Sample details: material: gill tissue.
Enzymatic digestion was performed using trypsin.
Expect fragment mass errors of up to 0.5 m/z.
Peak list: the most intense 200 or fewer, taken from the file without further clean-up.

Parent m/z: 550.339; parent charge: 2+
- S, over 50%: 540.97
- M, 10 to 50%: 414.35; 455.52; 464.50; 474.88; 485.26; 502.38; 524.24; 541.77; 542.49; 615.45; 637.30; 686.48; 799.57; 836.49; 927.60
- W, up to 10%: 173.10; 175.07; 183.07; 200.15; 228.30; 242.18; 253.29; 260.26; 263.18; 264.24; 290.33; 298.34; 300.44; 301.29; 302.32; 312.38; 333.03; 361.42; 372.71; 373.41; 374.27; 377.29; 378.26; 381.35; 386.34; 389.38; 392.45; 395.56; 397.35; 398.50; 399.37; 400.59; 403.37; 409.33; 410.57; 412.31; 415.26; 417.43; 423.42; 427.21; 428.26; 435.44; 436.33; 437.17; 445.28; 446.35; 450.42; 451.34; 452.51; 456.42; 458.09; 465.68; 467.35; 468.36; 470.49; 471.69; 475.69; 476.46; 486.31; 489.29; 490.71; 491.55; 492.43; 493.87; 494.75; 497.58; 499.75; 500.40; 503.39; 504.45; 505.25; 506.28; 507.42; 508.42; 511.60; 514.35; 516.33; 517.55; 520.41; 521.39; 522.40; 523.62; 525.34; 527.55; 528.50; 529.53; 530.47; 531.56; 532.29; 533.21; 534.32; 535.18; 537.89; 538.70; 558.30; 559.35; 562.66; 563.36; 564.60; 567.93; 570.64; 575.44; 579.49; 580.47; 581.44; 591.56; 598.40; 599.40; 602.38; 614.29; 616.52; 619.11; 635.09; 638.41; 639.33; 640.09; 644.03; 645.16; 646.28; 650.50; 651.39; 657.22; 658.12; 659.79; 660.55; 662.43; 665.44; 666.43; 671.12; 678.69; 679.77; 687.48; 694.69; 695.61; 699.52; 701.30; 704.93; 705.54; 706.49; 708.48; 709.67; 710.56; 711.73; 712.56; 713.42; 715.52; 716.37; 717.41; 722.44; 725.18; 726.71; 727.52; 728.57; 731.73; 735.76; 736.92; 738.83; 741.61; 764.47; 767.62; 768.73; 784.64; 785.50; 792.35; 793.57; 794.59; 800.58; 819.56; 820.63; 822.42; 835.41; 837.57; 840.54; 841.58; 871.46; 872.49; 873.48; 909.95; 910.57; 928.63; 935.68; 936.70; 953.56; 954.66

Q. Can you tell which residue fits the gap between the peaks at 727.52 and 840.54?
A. Gap 113.02: leucine or isoleucine (L/I), residue mass 113.08.

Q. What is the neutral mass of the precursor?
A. Subtract 1.00728 from the m/z and multiply the result by 2: 1098.663 Da.

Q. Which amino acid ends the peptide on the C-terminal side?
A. K, lysine.

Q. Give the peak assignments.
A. y_2 +LK (260.26), y_3 +L (373.41), y_4 +E (502.38), y_5 +I (615.45), y_6 +A (686.48), y_7 +L (799.57), y_8 +Q (927.60), y_8 2+ (464.50), b_2 +TA (173.10), b_3 +Q (301.29), b_4 +L (414.35), b_5 +A (485.26), b_7 +IE (727.52), b_8 +L (840.54), b_9 +L (953.56), y_8-NH3 (910.57), y_8-H2O 2+ (455.52), b_5-H2O (467.35), b_6-H2O (580.47), precursor-H2O 2+ (540.97), b_4 isotope (415.26), b_5 isotope (486.31), y_4 isotope (503.39), b_6-H2O isotope (581.44), y_5 isotope (616.52), y_6 isotope (687.48), b_7 isotope (728.57), y_7 isotope (800.58), y_8 isotope (928.63), b_9 isotope (954.66)

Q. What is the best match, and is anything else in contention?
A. TAQLAIELLK [near certain, 99%]

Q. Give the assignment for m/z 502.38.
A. m/z 502.38, ion y_4, the last 4 residues (ELLK), charge 1+.

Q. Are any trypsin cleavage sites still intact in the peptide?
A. Zero.

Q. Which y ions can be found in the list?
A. y2, y3, y4, y5, y6, y7 and y8.